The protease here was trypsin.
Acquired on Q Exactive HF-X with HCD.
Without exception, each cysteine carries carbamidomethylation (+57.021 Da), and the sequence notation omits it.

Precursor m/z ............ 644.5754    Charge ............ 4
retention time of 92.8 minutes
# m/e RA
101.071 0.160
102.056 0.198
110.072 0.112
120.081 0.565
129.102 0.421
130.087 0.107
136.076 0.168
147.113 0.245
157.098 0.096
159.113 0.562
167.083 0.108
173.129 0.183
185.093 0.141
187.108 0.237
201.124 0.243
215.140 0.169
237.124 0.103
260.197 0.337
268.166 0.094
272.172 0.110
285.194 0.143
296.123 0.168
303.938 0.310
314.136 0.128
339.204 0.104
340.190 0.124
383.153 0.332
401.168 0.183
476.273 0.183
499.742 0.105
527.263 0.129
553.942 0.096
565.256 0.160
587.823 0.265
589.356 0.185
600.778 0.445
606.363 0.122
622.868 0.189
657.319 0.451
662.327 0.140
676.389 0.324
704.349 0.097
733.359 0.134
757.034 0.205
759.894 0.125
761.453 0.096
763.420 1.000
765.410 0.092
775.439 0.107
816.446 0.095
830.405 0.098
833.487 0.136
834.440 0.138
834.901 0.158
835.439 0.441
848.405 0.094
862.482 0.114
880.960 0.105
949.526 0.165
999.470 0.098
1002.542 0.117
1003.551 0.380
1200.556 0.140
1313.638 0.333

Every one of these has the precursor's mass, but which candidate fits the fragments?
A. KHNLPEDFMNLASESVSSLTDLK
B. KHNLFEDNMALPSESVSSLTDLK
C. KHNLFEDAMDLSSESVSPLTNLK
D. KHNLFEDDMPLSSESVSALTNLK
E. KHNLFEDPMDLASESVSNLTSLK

Choose B, KHNLFEDNMALPSESVSSLTDLK. Totals of matched b and y ions: 8 for A, 14 for B, 3 for C, 3 for D and 2 for E.

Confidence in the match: 0.99
What each peak is: [(102.056, "Imm-E"), (110.072, "Imm-H"), (120.081, "Imm-F"), (129.102, "y1-H2O"), (130.087, "y1-NH3"), (147.113, "y1"), (260.197, "y2"), (296.123, "int(PSE-H2O)"), (314.136, "int(PSE)"), (401.168, "int(PSES)"), (476.273, "y4"), (499.742, "b8 2+"), (565.256, "b9 2+"), (589.356, "y5"), (600.778, "b10 2+"), (657.319, "b11 2+"), (676.389, "y6"), (763.420, "y7"), (848.405, "b15-H2O 2+"), (862.482, "y8"), (949.526, "y9"), (1200.556, "b10"), (1313.638, "b11")]